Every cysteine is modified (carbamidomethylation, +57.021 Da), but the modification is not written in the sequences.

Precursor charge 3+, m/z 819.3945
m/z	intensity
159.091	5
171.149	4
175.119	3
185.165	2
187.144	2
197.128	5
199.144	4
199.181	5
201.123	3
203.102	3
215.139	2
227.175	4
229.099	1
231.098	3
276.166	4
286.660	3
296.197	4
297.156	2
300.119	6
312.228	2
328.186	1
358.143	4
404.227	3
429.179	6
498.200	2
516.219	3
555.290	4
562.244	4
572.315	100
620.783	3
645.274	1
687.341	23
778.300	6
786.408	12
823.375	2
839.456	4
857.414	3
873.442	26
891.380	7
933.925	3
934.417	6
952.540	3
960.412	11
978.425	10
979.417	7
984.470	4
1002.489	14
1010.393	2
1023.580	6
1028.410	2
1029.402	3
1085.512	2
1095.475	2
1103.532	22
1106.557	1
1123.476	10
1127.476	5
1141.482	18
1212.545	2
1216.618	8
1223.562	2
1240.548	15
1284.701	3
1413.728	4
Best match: IPMEASFDSYVITESVDPAQTR 99%
Chemical formula: C107H166N26O38S
Explained intensity: 73%
Bond coverage: 13 of 21
Protein's organism: Bdellovibrio bacteriovorus
Neutral mass: 2455.162 Da
Order taken from the database: I1-D8, P18-A19
Peak identities: y5 572.315 | y8 873.442 | y6 687.341 | y10 1103.532 | b10 1141.482 | b11 1240.548 | y9 1002.489 | y7 786.408 | b9-H2O 960.412 | b9 978.425 | b10-H2O 1123.476 | y11 1216.618 | b8 891.380 | internal PMEA 429.179 | internal IT-H2O 197.128 | y5-NH3 555.290 | y9-H2O 984.470 | y2 276.166 | internal PME 358.143 | internal TE 231.098 | internal TE-CO 203.102 | y5^2 286.660 | y1 175.119 | y3 404.227 | internal PAQ 297.156 | internal IT 215.139 | y10-H2O 1085.512 | internal IT-CO 187.144 | internal PM 229.099

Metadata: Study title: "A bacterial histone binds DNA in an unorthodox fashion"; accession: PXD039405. Conditions of this sample: organism: Bdellovibrio bacteriovorus; material: cells; extract: whole cell extract; method: Q Exactive, HCD, 120 min gradient. The enzyme used for digestion was trypsin. Which fragmentation method? HCD.